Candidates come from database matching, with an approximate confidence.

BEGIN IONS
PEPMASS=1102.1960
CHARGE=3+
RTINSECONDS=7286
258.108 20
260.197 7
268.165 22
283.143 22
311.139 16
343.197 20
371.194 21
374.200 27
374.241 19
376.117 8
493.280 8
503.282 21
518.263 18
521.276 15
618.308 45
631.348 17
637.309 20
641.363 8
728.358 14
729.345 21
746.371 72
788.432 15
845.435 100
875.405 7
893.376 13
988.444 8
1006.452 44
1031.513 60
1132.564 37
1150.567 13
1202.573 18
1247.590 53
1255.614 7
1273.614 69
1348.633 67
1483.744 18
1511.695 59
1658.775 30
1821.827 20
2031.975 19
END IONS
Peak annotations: 260.197 = y2 +LK | 374.241 = y3 +N | 503.282 = y4 +E | 618.308 = y5 +D | 845.435 = y7 +VQ | 1031.513 = y8 +W | 1132.564 = y9 +T | 1247.590 = y10 +D | 1348.633 = y11 +T | 1511.695 = y12 +Y | 1658.775 = y13 +F | 1821.827 = y14 +Y | 2031.975 = y16 +PI | 258.108 = b3 +AEG | 371.194 = b4 +I | 518.263 = b5 +F | 631.348 = b6 +I | 746.371 = b7 +D | 875.405 = b8 +E | 1006.452 = b9 +M | 1202.573 = b11 +PV | 1273.614 = b12 +A | 1483.744 = b14 +PI | 729.345 = y6-17 | 728.358 = b7-18 | 988.444 = b9-18 | 1255.614 = b12-18 | 343.197 = a4 | 268.165 = internal PVA | 283.143 = internal YF-28 | 311.139 = internal YF | 376.117 = internal DEM | 521.276 = internal PIYF | 641.363 = internal PVAPIY
Leading candidate: AEGIFIDEMPVAPIYFYTDTWVQDENLK 99%
PTMs: none; Formula: C154H222N32O47S; Calculated monoisotopic mass: 3303.5686 Da; Precursor mass error: -0.7 ppm; Cleavages seen: 21 of 27; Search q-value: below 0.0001; Protein: Oligopeptide-binding protein OppA (oppA, P24141); Residues: 500-527; Organism: Bacillus subtilis; Stretches of unproven order: A1-G3, P10-V11, P13-I14, V22-Q23, L27-K28

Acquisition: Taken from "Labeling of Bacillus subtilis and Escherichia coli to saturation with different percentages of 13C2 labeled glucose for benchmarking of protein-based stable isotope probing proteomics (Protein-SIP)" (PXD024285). Organisms in this study: Escherichia coli and Bacillus subtilis subsp. subtilis 6051-HGW. Sample conditions: strain: ATCC 6051; material: cells; medium: Bacillus minimal medium with glucose; treatment: glucose-2-13C labeling; dose: 0% 13C2 glucose (natural abundance). Protease: trypsin. Setup: Q Exactive Plus, HCD.